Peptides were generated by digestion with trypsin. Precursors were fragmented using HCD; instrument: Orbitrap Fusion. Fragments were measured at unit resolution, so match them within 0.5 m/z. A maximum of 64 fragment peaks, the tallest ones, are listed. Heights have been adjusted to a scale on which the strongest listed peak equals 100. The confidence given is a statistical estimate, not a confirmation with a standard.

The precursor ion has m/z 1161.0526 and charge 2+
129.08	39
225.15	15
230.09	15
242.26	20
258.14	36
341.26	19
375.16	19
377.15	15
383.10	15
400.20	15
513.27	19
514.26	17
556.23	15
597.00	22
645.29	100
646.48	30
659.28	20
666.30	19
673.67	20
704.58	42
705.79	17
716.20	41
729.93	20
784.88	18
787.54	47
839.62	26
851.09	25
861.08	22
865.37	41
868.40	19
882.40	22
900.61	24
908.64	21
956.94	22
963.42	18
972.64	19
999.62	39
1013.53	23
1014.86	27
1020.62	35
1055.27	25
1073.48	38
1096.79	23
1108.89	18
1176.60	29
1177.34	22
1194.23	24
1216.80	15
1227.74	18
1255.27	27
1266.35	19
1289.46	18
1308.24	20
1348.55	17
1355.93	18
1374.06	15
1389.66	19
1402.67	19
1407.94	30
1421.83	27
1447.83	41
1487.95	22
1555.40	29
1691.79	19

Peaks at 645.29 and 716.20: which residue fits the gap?
Subtraction gives 70.91, which matches the residue mass of alanine (A) (71.04).

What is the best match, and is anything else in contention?
1) IQSALEEENMFEIAAPNASEK, 0.99

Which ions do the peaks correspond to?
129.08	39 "y1-H2O"
225.15	15 "b2-NH3"
230.09	15 "none"
242.26	20 "b2"
258.14	36 "none"
341.26	19 "none"
375.16	19 "none"
377.15	15 "none"
383.10	15 "none"
400.20	15 "b4"
513.27	19 "b5"
514.26	17 "none"
556.23	15 "none"
597.00	22 "none"
645.29	100 "y6"
646.48	30 "y6+i"
659.28	20 "none"
666.30	19 "none"
673.67	20 "none"
704.58	42 "none"
705.79	17 "none"
716.20	41 "y7"
729.93	20 "none"
784.88	18 "none"
787.54	47 "y8"
839.62	26 "none"
851.09	25 "none"
861.08	22 "none"
865.37	41 "none"
868.40	19 "none"
882.40	22 "none"
900.61	24 "b8 or y9"
908.64	21 "none"
956.94	22 "none"
963.42	18 "none"
972.64	19 "none"
999.62	39 "none"
1013.53	23 "none"
1014.86	27 "none"
1020.62	35 "none"
1055.27	25 "none"
1073.48	38 "none"
1096.79	23 "none"
1108.89	18 "none"
1176.60	29 "y11"
1177.34	22 "none"
1194.23	24 "none"
1216.80	15 "none"
1227.74	18 "none"
1255.27	27 "none"
1266.35	19 "none"
1289.46	18 "none"
1308.24	20 "none"
1348.55	17 "none"
1355.93	18 "none"
1374.06	15 "none"
1389.66	19 "none"
1402.67	19 "none"
1407.94	30 "none"
1421.83	27 "y13 or b12"
1447.83	41 "none"
1487.95	22 "none"
1555.40	29 "none"
1691.79	19 "none"